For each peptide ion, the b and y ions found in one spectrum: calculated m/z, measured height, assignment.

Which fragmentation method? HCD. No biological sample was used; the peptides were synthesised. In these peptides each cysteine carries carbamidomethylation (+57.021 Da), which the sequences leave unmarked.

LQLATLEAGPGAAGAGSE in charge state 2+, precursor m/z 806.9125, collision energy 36
148.060 63 y1
235.092 42 y2
242.150 100 b2
292.114 18 y3
355.234 30 b3
363.151 5 y4
420.173 14 y5
426.271 9 b4
491.210 14 y6
527.319 10 b5
562.247 3 y7
640.403 6 b6
716.321 23 y9
769.445 4 b7
773.342 14 y10
840.483 3 b8
844.380 3 y11
897.504 6 b9
1051.578 3 b11

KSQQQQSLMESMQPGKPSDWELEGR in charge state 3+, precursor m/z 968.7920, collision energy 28
175.119 7 y1
232.140 8 y2
530.266 9 b9²⁺
608.801 11 y10²⁺
638.304 8 b11²⁺
685.839 62 y12²⁺
728.369 12 b6
789.389 26 y6
815.388 11 y14²⁺
815.401 11 b7
923.425 9 y16²⁺
928.485 18 b8
991.448 7 y8
1059.525 13 b9
1088.501 100 y9
1089.004 9 y19²⁺
1188.568 12 b10
1273.617 15 y11
1275.600 12 b11
1370.670 70 y12
1406.640 13 b12
1534.699 22 b13

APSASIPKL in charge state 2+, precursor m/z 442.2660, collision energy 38
132.102 5 y1
169.097 18 b2
256.129 14 b3
260.197 24 y2
327.166 2 b4
357.250 100 y3
406.747 4 y8²⁺
414.198 2 b5
470.334 4 y4
527.282 1 b6
557.366 3 y5
628.403 4 y6
715.435 12 y7
812.488 1 y8

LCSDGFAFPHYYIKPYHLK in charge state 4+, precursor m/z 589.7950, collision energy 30
147.113 26 y1
260.197 11 y2
274.122 29 b2
329.190 14 y5²⁺
361.154 9 b3
397.256 6 y3
454.584 5 y10³⁺
486.935 8 y11³⁺
612.842 9 y9²⁺
657.372 43 y5
680.271 8 b6
681.372 27 y10²⁺
729.898 100 y11²⁺
748.363 26 y18³⁺
803.432 34 y12²⁺
838.951 43 y13²⁺
850.401 23 b14²⁺
912.485 10 y14²⁺
940.996 31 y15²⁺
998.509 13 y16²⁺
1061.614 10 y8
1224.678 10 y9

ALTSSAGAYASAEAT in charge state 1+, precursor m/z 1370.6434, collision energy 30
185.128 18 b2
286.176 29 b3
588.299 44 b7
659.336 100 b8
822.399 64 b9
893.436 53 b10

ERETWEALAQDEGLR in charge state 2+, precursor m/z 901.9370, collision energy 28
175.119 36 y1
345.224 35 y3
474.267 100 y4
788.390 8 y7
831.363 33 b6
837.416 71 y14²⁺
972.511 22 y9
1015.484 13 b8
1086.521 13 b9
1101.553 9 y10
1214.580 8 b10
1287.633 9 y11
1329.607 60 b11
1388.680 10 y12
1458.650 19 b12
1628.755 11 b14

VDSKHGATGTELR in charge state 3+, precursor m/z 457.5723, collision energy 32
175.119 13 y1
215.103 26 b2
288.203 38 y2
471.244 100 y9²⁺
575.315 36 y5
578.807 48 y11²⁺
636.321 88 y12²⁺
676.362 38 y6
747.400 18 y7
804.421 84 y8
941.480 42 y9

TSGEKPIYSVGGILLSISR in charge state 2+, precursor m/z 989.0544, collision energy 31
175.119 7 y1
189.087 14 b2
246.108 9 b3
262.151 5 y2
375.151 61 b4
375.235 3 y3
462.267 13 y4
503.246 22 b5
575.351 5 y5
600.299 6 b6
688.435 10 y6
713.383 13 b7
737.935 3 y14²⁺
801.519 1 y7
801.983 19 y15²⁺
858.541 7 y8
876.446 12 b8
895.015 5 y17²⁺
915.562 33 y9
938.531 3 y18²⁺
963.478 5 b9
1014.631 14 y10
1062.547 6 b10
1101.663 36 y11
1119.568 2 b11
1264.726 31 y12
1289.674 1 b13
1377.810 7 y13
1402.758 1 b14
1474.863 100 y14

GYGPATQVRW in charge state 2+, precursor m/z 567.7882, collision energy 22
205.097 5 y1
221.092 9 b2
278.114 10 b3
361.198 10 y2
375.166 1 b4
429.235 49 y7²⁺
446.203 6 b5
457.746 100 y8²⁺
460.267 7 y3
465.743 4 b9²⁺
539.277 4 y9²⁺
547.251 4 b6
588.325 11 y4
675.310 2 b7
689.373 14 y5
760.410 7 y6
774.378 4 b8
857.463 14 y7
914.484 28 y8
930.479 6 b9

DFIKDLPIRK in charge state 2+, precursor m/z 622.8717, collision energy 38
147.113 13 y1
263.103 47 b2
303.214 3 y2
371.235 4 y6²⁺
376.187 2 b3
435.282 13 y7²⁺
491.824 5 y8²⁺
504.282 2 b4
513.351 43 y4
565.358 2 y9²⁺
619.309 8 b5
626.435 86 y5
732.393 2 b6
741.462 100 y6
869.557 56 y7
982.641 17 y8

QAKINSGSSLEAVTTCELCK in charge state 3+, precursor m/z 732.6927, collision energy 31
147.113 26 y1
307.143 38 y2
420.228 12 y3
437.225 11 b9²⁺
493.767 5 b10²⁺
549.270 18 y4
558.288 36 b11²⁺
593.807 23 b12²⁺
642.357 5 b6
693.865 5 b14²⁺
709.301 37 y5
786.410 7 b8
810.348 41 y6
873.442 17 b9
911.396 100 y7
945.467 12 b18²⁺
986.527 10 b10
1010.465 42 y8
1081.502 34 y9
1115.569 6 b11
1186.606 11 b12
1210.544 15 y10

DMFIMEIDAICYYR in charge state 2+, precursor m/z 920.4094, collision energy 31
175.119 21 y1
247.075 81 b2
394.143 83 b3
507.227 17 b4
661.276 48 y4
845.397 57 y6
960.424 82 y7
1073.508 48 y8
1202.551 52 y9
1333.592 100 y10

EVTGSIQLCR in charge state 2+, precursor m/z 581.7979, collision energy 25
175.119 10 y1
229.118 33 b2
330.166 7 b3
335.150 26 y2
345.192 4 y5²⁺
387.187 2 b4
388.708 3 y6²⁺
417.219 4 y7²⁺
448.234 37 y3
467.742 64 y8²⁺
474.219 4 b5
517.277 3 y9²⁺
576.292 80 y4
587.304 1 b6
689.376 40 y5
715.362 2 b7
776.408 26 y6
828.446 1 b8
833.430 53 y7
934.477 100 y8
1033.546 1 y9

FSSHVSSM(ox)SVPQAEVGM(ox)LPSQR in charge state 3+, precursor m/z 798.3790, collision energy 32
175.119 17 y1
244.135 5 y4²⁺
390.210 6 y3
440.187 12 b8²⁺
459.199 22 b4
483.703 11 b9²⁺
487.262 92 y4
558.267 51 b5
600.346 33 y5
616.309 5 y11²⁺
645.299 18 b6
664.835 58 y12²⁺
681.311 6 b13²⁺
732.331 20 b7
747.382 12 y6
804.403 100 y7
823.878 8 b16²⁺
879.367 22 b8
903.472 41 y8
966.399 40 b9
1002.464 7 b19²⁺
1032.514 38 y9
1065.467 57 b10
1103.551 51 y10
1231.610 9 y11
1328.663 52 y12